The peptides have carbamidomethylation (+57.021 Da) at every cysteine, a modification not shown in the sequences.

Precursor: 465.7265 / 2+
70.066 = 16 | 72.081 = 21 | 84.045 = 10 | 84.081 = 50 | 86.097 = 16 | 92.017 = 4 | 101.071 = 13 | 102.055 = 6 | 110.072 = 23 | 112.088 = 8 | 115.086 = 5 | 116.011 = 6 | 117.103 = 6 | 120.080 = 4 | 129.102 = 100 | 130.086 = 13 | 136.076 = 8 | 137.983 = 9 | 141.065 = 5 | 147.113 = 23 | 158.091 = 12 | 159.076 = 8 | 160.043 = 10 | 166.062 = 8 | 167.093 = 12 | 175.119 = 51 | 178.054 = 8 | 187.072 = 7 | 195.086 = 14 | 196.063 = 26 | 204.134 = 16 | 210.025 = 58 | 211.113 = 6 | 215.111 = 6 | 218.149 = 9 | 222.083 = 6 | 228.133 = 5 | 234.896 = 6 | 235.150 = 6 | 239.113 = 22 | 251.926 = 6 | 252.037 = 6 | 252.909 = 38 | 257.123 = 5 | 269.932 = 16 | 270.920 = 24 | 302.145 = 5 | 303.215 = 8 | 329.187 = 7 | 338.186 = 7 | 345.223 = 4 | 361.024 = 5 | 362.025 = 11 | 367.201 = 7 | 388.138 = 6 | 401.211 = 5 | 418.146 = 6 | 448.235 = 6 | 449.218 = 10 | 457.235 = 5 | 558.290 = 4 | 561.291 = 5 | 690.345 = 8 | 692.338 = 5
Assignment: THSMQQAK (confidence 0.90)
Modifications: none
Calculated mass: 929.4389 Da
Mass error: -0.5 ppm
Explained intensity: 33%
Measured neutral mass: 929.438 Da
Ions assigned:
immonium Q-NH3: 84.045
immonium K-NH3: 84.081
immonium Q: 101.071
immonium H: 110.072
y1-H2O: 129.102
y1-NH3: 130.086
y1: 147.113
y2: 218.149
b2: 239.113
y3-NH3: 329.187
y4-NH3: 457.235
y6: 692.338

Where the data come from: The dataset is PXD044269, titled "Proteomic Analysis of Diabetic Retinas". The sample comes from Mus musculus. Protease used: trypsin. Acquisition details: instrument LTQ Orbitrap Velos, fragmentation HCD.